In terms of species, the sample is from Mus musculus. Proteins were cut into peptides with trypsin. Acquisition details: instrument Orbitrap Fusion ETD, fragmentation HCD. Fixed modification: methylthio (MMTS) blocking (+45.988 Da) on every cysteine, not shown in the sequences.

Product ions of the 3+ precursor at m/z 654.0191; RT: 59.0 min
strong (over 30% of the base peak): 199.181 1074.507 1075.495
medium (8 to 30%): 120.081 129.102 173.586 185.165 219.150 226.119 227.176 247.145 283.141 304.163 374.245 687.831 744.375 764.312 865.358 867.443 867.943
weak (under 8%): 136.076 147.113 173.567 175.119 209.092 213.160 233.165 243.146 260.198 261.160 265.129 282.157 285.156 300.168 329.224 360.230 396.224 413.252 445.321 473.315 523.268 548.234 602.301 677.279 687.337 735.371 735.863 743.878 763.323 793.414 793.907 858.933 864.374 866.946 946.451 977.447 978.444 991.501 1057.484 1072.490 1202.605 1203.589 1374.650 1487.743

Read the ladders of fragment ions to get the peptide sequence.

The precursor m/z of 654.0191 at charge 3+ translates to a neutral mass of 1959.035 Da.

y series, C-terminal end first, starting from the mass of water plus a proton (19.018):
y1 175.119: +156.101 = R
y2 304.163: +129.044 = E
y4 548.234: +244.071 = maybe D + E, or M(+15.99) + P; order not shown
y5 677.279: +129.045 = E
y6 764.312: +87.033 = S
y7 865.358: +101.046 = T
y8 978.444: +113.086 = L/I
y9 1075.495: +97.051 = P
y10 1203.589: +128.094 = K
y12 1374.650: +171.061 = maybe G + N; order not shown
y13 1487.743: +113.093 = L/I
Interval from the last y ion to the full peptide (MH+): 472.30 = a gap, left open

b series (read from the N-terminus; start 1.007, a proton):
b2 227.176: +226.169 = possibly L/I + L/I
b3 374.245: +147.069 = F
b4 473.315: +99.070 = V

The steps fix <226.169>FVL<171.061>KPLTSE<244.071>ER, where a mass stands for residues that they leave open. Mass does not tell L from I, so L stands for either.

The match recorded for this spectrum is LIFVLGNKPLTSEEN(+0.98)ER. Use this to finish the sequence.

LI weighs 226.168, for the gap of 226.169.
GN weighs 171.064, for the gap of 171.061.
EN(+0.98) weighs 244.070, for the gap of 244.071.
Peptide mass: 1959.031 Da (calculated).

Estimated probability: 99%
Peaks accounted for: 120.081 imm F | 175.119 y1+ | 185.165 internal VL-CO | 199.181 a2+ | 213.160 internal VL | 219.150 internal FV-CO | 227.176 b2+ | 233.165 internal IF-CO | 243.146 internal NK | 247.145 internal FV | 261.160 internal IF | 285.156 internal LGN | 300.168 internal GNK | 304.163 y2+ | 360.230 internal IFV | 374.245 b3+ | 413.252 internal LGNK | 445.321 a4+ | 473.315 b4+ | 548.234 y4+ | 602.301 y10++ | 677.279 y5+ | 687.831 y12++ | 735.371 y13-H2O++ | 735.863 y13-NH3++ | 744.375 y13++ | 764.312 y6+ | 793.907 y14++ | 858.933 y15-NH3++ | 865.358 y7+ | 867.443 y15++ | 867.943 y15++ isotope | 978.444 y8+ | 1057.484 y9-H2O+ | 1075.495 y9+ | 1203.589 y10+ | 1374.650 y12+ | 1487.743 y13+